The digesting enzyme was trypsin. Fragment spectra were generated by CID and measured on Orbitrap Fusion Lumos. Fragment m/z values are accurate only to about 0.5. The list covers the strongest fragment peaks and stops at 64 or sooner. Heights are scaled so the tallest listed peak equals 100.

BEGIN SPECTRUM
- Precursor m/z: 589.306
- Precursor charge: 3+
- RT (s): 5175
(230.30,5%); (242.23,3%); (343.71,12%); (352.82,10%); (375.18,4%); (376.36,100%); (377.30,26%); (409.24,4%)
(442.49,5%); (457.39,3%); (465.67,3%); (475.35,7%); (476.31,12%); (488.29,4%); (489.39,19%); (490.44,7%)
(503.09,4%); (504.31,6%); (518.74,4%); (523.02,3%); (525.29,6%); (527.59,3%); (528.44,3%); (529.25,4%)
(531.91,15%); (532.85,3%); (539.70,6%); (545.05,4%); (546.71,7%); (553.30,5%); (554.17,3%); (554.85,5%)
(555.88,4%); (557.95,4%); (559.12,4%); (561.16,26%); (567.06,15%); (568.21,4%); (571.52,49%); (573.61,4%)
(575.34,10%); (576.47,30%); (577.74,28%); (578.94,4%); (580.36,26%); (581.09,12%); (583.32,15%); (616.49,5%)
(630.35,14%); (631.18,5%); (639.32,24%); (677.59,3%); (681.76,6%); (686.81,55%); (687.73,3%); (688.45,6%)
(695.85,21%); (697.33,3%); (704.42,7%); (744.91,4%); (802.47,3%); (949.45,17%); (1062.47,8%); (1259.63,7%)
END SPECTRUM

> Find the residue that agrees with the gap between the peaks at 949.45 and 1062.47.
gap=113.02; residue=leucine or isoleucine (L/I); residue mass=113.08

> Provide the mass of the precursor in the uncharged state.
That works out to 1764.896 Da: (m/z − 1.00728) × 3.

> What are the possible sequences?
GDSIDQC(mmts)ALIQSIK(tmt)
Confidence: 0.99

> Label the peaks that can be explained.
376.36 → y(1)
686.81 → b(13)-H2O++
576.47 → y(3)
377.30 → y(1) iso1
639.32 → b(12)++
695.85 → b(13)++
489.39 → y(2)
949.45 → b(9)
583.32 → prec-H2O+++
531.91 → b(10)++
567.06 → y(8)-H2O++
630.35 → b(12)-H2O++
352.82 → y(4)++
1062.47 → b(10)
490.44 → y(2) iso1
475.35 → b(9)++
1259.63 → b(12)-H2O
704.42 → y(4)
688.45 → y(10)-H2O++
488.29 → b(5)
242.23 → b(3)-H2O

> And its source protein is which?
Collagen alpha-3(VI) chain (COL6A3, P12111), residues 2371 to 2384.